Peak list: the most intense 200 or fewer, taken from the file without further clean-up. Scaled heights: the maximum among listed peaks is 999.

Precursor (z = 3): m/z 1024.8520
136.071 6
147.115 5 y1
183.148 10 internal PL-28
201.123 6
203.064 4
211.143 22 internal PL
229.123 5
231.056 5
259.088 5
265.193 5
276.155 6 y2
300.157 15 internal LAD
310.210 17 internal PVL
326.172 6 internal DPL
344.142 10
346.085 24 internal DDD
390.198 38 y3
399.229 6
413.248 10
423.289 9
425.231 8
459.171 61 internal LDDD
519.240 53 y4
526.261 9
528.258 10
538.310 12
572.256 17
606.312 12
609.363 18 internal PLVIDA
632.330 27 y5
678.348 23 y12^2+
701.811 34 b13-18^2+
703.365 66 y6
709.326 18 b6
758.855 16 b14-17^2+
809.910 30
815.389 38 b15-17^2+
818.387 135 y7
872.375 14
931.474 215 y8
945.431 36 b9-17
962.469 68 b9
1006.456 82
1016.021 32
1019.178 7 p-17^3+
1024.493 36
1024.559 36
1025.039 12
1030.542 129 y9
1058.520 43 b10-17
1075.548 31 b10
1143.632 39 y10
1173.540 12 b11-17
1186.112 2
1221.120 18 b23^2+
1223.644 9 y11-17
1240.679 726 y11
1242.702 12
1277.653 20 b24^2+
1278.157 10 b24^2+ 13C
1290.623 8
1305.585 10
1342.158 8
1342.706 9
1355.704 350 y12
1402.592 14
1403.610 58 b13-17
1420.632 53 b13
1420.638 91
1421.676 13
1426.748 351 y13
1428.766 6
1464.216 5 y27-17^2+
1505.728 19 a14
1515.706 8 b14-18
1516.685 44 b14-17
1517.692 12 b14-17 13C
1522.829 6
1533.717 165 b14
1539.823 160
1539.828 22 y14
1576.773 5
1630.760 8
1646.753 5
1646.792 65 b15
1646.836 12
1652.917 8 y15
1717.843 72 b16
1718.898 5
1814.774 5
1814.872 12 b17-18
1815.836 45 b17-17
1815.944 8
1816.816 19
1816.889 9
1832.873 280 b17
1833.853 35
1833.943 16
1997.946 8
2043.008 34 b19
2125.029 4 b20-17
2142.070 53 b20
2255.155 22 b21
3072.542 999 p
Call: QEVHTNGPVLDDDILADPLVIDAIENEK
Match confidence: 0.50
Also possible: QEVHTNGPVLDDDIIADPLVIDAIENEK [0.50]
Observed mass: 3071.534 Da

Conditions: This sample is of Arabidopsis thaliana origin. The peptides result from digestion with trypsin. Measurements were performed with TripleTOF 5600 as the instrument.